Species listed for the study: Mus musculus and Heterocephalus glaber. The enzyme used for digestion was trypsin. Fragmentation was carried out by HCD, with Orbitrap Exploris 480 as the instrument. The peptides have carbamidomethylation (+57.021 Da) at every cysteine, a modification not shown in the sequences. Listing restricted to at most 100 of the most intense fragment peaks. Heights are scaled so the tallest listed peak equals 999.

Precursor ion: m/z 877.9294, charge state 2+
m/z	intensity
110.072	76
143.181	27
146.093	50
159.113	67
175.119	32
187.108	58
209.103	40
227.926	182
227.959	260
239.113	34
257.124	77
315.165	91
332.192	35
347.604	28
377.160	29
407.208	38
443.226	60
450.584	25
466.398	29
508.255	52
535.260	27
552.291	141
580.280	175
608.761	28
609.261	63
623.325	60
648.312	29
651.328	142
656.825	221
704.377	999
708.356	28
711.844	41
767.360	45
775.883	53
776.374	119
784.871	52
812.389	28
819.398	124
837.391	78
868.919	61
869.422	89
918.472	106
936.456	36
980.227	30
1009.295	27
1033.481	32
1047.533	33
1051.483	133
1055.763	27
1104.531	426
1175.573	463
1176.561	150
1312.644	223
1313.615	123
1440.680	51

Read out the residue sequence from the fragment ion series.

Charge 2+ and m/z 877.9294 put the neutral mass of the precursor at 1753.844 Da.

y series (read from the C-terminus; start 19.018, water plus a proton):
y1 175.119: +156.101 = R
y3 407.208: +232.089 = a gap that fits M + T (order open)
y4 508.255: +101.047 = T
y6 704.377: +196.122 = a gap that fits P + V (order open)
y7 819.398: +115.021 = D
y8 918.472: +99.074 = V
y9 1047.533: +129.061 = E
y 1175.573: +128.040 = a gap that fits Q, or A + G (order open)
y 1312.644: +137.071 = H
Delta (MH+ - last y): 442.21 = a gap of unknown composition

With a proton (1.007) as the starting point, the b ladder from the N-terminus reads:
b2 187.108: +186.101 = a gap that fits S + V (order open)
b3 315.165: +128.057 = Q
b4 443.226: +128.061 = Q
b5 580.280: +137.054 = H
b6 651.328: +71.048 = A
b7 708.356: +57.028 = G
b8 837.391: +129.035 = E
b9 936.456: +99.065 = V
b10 1051.483: +115.027 = D

These singly charged ions give only part of the sequence: [gap 186.101]QQHAGEVD[gap 196.122]T[gap 232.089]R.

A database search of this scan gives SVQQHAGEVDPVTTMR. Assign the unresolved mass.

SV weighs 186.100, for the gap of 186.101.
PV weighs 196.121, for the gap of 196.122.
TM weighs 232.088, for the gap of 232.089.
Calculated mass 1753.842 Da; observed 1753.844 Da.

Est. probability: 99%
Fragment assignments: y1 175.12; y3 407.21; y4 508.26; y6 704.38; y7 819.40; y8 918.47; y9 1047.53; y10 1104.53; y11 1175.57; y12 1312.64; y12++ 656.83; y13 1440.68; y14++ 784.87; b2 187.11; b3 315.17; b4 443.23; b5 580.28; b6 651.33; b7 708.36; b8 837.39; b9 936.46; b10 1051.48; y12-NH3++ 648.31; y13-H2O++ 711.84; y14-H2O++ 775.88; y14-NH3++ 776.37; b10-H2O 1033.48; a2 159.11; a5 552.29; a6 623.33; prec-H2O++ 868.92; prec-NH3++ 869.42; internal HA 209.10; internal QQ 257.12; imm. H 110.07